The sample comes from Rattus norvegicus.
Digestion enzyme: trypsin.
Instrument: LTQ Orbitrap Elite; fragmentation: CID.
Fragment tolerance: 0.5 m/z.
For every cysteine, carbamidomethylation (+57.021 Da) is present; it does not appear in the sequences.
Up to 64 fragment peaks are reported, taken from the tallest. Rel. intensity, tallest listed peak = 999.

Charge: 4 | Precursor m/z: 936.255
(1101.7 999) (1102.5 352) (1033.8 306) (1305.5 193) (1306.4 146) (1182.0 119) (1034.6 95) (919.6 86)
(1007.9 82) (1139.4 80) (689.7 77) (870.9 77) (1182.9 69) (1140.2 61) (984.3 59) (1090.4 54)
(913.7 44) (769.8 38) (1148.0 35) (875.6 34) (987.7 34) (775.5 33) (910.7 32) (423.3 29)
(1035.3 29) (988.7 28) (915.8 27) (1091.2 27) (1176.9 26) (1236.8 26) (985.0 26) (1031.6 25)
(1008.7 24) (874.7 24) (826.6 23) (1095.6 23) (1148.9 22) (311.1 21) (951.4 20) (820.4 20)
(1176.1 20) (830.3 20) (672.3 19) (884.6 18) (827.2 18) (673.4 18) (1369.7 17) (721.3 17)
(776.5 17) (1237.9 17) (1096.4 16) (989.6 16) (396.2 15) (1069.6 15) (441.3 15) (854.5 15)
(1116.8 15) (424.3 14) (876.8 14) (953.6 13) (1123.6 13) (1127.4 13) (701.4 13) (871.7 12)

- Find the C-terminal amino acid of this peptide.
  Arginine, symbol R.

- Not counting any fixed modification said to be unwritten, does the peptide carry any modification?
  No, none to report.

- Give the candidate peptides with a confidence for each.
  QAQIPLAAVIKPFADIPSNETPLYLVNHGESGPVR
Estimated confidence: 99%
Other candidates: none close

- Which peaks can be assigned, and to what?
    985.0 y18++
  1090.4 y20++
  1305.5 y24++
  1007.9 y28+++
  1101.7 y31+++
  1182.0 y33+++
  1034.6 y10-NH3
  311.1 b3-NH3
  423.3 b4-H2O
  775.5 b8-H2O
  874.7 b9-H2O
  1033.8 y19++ or b29+++
  776.5 b8-H2O 13C

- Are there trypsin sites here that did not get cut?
  No missed sites.

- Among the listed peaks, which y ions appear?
  y18, y20, y24, y28, y31 and y33.

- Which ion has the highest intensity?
  m/z 1101.7 represents y31+++, namely the last 31 residues (PLAAVIKPFADIPSNETPLYLVNHGESGPVR), charge 3+.